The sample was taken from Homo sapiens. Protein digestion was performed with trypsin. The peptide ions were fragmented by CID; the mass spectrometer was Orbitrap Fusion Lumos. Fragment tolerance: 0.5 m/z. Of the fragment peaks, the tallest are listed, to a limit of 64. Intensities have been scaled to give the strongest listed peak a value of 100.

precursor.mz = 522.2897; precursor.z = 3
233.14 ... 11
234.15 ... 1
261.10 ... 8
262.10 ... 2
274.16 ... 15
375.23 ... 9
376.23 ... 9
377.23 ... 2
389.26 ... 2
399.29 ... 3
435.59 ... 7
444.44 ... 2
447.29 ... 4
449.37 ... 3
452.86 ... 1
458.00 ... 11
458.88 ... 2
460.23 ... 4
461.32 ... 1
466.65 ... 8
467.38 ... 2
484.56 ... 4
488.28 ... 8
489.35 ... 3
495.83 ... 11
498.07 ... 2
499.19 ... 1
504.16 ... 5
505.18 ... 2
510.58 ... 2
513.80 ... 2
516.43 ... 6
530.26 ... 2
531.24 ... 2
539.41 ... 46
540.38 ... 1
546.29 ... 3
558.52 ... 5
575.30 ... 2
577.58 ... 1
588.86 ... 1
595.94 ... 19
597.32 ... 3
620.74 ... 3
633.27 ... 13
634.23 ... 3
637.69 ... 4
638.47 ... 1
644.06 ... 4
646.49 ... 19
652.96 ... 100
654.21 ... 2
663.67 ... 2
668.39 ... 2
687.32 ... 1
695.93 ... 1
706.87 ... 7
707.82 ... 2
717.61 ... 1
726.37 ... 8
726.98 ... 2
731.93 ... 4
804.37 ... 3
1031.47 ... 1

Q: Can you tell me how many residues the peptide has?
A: Residue count: 11.

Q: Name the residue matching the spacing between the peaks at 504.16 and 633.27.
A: Difference 129.11, in line with glutamate (E) (residue mass 129.04).

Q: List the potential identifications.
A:
1. LFNLSK(tmt)EDDVR (near certain, 99%)

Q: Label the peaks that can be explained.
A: 233.14 a2 | 261.10 b2 | 274.16 y2 | 375.23 b3 | 458.00 b6-18(2+) | 460.23 a4 | 466.65 b6(2+) | 488.28 b4 | 489.35 b4 isotope | 495.83 y6(2+) | 504.16 y4 | 505.18 y4 isotope | 530.26 y7-18(2+) | 539.41 y7(2+) | 575.30 b5 | 595.94 y8(2+) | 633.27 y5 | 634.23 y5 isotope | 646.49 b9(2+) | 652.96 y9(2+) | 726.37 y10(2+)

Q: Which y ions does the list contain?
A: y2, y4, y5, y6, y7, y8, y9 and y10.

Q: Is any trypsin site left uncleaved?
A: Yes; the enzyme missed 1, after K6.

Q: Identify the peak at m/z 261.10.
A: The m/z 261.10 peak is b2, meaning the first 2 residues (LF), charge 1+.